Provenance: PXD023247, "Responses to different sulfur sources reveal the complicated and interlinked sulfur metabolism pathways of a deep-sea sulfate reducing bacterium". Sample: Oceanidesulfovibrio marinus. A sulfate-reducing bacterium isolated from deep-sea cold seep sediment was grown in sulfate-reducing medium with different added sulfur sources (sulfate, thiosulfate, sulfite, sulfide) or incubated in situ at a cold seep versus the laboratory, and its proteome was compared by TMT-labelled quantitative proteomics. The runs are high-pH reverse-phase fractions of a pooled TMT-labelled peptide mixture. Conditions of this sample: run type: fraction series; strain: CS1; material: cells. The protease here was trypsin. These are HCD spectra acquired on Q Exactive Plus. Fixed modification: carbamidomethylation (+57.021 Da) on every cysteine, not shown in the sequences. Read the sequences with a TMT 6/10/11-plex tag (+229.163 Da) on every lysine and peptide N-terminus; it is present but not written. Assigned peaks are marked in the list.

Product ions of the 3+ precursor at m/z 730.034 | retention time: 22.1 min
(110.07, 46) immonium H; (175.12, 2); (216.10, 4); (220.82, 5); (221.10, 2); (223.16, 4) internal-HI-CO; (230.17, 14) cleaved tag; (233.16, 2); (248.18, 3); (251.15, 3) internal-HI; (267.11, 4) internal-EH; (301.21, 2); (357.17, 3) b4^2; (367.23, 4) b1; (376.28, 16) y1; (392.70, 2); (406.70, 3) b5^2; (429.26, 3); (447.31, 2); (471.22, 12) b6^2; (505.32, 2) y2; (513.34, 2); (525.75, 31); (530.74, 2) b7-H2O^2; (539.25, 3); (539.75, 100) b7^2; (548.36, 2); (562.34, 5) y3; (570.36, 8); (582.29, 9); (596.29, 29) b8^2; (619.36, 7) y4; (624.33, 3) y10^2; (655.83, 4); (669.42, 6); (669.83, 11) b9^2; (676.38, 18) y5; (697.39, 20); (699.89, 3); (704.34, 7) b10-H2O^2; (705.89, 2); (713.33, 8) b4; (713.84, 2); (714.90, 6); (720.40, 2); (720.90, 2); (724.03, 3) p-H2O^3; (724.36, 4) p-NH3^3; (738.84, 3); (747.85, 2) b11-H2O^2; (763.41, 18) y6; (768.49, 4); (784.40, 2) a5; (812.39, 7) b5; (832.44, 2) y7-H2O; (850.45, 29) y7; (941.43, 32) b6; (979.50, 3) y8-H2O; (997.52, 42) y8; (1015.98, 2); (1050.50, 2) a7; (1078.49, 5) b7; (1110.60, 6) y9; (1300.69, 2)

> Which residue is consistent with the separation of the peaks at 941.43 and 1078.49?
The gap equals 137.06 and corresponds to histidine (H), which has a residue mass of 137.06.

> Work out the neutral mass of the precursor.
With 1.00728 as the proton mass, (m/z − 1.00728) × 3 = 2187.080 Da.

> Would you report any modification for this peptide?
No, none.

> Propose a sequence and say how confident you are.
HCGEVEHIFSSGGGEK, 99%

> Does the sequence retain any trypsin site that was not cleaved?
No, none.

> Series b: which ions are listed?
b1, b4, b5, b6, b7, b8 and b9.

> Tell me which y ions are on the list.
y1, y2, y3, y4, y5, y6, y7, y8, y9 and y10.